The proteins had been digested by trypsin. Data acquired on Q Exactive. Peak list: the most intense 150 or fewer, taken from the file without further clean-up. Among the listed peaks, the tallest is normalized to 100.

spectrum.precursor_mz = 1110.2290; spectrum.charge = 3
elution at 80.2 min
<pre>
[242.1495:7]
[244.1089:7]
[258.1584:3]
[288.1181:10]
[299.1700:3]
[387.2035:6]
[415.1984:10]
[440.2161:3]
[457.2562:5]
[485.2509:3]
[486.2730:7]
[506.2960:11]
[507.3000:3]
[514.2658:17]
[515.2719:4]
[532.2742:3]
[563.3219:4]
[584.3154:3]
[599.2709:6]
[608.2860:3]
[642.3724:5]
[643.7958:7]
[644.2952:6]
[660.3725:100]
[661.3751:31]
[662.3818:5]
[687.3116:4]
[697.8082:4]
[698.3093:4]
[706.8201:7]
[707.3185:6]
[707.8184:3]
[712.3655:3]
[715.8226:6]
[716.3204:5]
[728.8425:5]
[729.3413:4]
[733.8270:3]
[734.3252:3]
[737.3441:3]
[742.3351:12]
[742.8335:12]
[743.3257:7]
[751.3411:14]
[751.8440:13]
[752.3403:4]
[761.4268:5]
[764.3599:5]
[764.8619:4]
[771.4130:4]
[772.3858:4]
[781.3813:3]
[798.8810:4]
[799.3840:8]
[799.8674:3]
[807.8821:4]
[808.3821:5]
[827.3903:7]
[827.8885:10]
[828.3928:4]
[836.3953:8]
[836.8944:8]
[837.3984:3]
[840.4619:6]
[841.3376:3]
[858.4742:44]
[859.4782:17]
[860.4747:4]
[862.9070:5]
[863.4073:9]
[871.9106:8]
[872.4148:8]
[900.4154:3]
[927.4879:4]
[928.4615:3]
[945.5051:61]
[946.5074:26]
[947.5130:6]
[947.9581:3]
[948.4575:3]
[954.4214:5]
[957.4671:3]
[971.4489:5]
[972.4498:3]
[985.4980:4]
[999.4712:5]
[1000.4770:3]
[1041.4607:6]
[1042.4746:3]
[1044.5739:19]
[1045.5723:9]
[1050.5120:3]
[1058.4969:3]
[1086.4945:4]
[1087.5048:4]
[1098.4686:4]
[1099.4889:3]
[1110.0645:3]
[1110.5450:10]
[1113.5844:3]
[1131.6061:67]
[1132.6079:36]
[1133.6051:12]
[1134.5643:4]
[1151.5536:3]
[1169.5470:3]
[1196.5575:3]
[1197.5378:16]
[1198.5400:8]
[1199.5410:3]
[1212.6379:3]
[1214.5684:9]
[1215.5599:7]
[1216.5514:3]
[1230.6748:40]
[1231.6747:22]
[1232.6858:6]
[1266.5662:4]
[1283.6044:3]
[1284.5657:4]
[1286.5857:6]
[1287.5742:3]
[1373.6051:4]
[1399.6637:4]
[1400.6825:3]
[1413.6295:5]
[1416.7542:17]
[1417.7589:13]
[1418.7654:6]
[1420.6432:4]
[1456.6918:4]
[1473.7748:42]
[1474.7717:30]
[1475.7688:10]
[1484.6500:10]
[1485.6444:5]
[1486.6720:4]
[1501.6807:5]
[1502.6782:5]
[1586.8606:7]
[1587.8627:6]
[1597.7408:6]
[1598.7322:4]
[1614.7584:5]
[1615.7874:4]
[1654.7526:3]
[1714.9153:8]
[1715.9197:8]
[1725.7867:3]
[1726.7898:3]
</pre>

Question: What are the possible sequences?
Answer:
1. QSPM[Oxidation]FNHLSGVSEAIGALGWVSVSPTPGPYVK, near certain

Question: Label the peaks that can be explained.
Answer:
| m/z | ion |
|---|---|
| 660.3725 | y6 |
| 1131.6061 | y11 |
| 945.5051 | y9 |
| 858.4742 | y8 |
| 1473.7748 | y14 |
| 1230.6748 | y12 |
| 1132.6079 | y11 isotope |
| 661.3751 | y6 isotope |
| 1474.7717 | y14 isotope |
| 946.5074 | y9 isotope |
| 1231.6747 | y12 isotope |
| 1044.5739 | y10 |
| 1416.7542 | y13 |
| 859.4782 | y8 isotope |
| 514.2658 | int. PGPYV |
| 1197.5378 | b11-17 |
| 751.3411 | b14(2+) |
| 751.8440 | b14(2+) isotope |
| 1417.7589 | y13 isotope |
| 742.8335 | b14-17(2+) |
| 1133.6051 | y11 2nd isotope |
| 742.3351 | b14-18(2+) |
| 506.2960 | y4 |
| 288.1181 | int. SEA |
| 827.8885 | b16-17(2+) |
| 1484.6500 | b14-17 |
| 415.1984 | int. PGPY |
| 1475.7688 | y14 2nd isotope |
| 1045.5723 | y10 isotope |
| 1214.5684 | b11 |
| 863.4073 | b17-17(2+) |
| 1198.5400 | b11-17 isotope |
| 836.3953 | b16(2+) |
| 836.8944 | b16(2+) isotope |
| 1715.9197 | y17 isotope |
| 872.4148 | b17(2+) isotope |
| 871.9106 | b17(2+) |
| 1714.9153 | y17 |
| 244.1089 | int. GW |
| 1586.8606 | y15 |
| 827.3903 | b16-18(2+) |
| 706.8201 | b13-18(2+) |
| 242.1495 | int. AIG |
| 840.4619 | y8-18 |
| 715.8226 | b13(2+) |
| 1232.6858 | y12 2nd isotope |
| 707.3185 | b13-18(2+) isotope |
| 947.5130 | y9 2nd isotope |
| 1597.7408 | b15-17 |
| 599.2709 | b11-17(2+) |
| 1418.7654 | y13 2nd isotope |
| 1587.8627 | y15 isotope |
| 1485.6444 | b14-17 isotope |
| 761.4268 | y7 |
| 1501.6807 | b14 |
| 716.3204 | b13(2+) isotope |
| 971.4489 | b8 |
| 1502.6782 | b14 isotope |
| 1614.7584 | b15 |
| 954.4214 | b8-17 |
| 862.9070 | b17-18(2+) |
| 808.3821 | b15(2+) isotope |
| 662.3818 | y6 2nd isotope |
| 828.3928 | b16-17(2+) isotope |
| 927.4879 | y9-18 |
| 1098.4686 | b10-17 |
| 807.8821 | b15(2+) |
| 563.3219 | y5 |
| 752.3403 | b14(2+) 2nd isotope |
| 1598.7322 | b15-17 isotope |
| 860.4747 | y8 2nd isotope |
| 1284.5657 | b12-17 |
| 515.2719 | int. PGPYV isotope |
| 798.8810 | b15-18(2+) |
| 707.8184 | b13-18(2+) 2nd isotope |
| 299.1700 | int. GALG |
| 1725.7867 | b17-17 |
| 1199.5410 | b11-17 2nd isotope |
| 928.4615 | b18(2+) |
| 1196.5575 | b11-18 |
| 837.3984 | b16(2+) 2nd isotope |
| 948.4575 | b19-18(2+) isotope |
| 947.9581 | b19-18(2+) |
| 1726.7898 | b17-17 isotope |
| 507.3000 | y4 isotope |
| 972.4498 | b8 isotope |
| 841.3376 | b7-17 |
| 1654.7526 | b16-17 |

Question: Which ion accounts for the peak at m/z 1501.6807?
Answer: The m/z 1501.6807 peak is b14, meaning the first 14 residues (QSPMFNHLSGVSEA), charge 1+.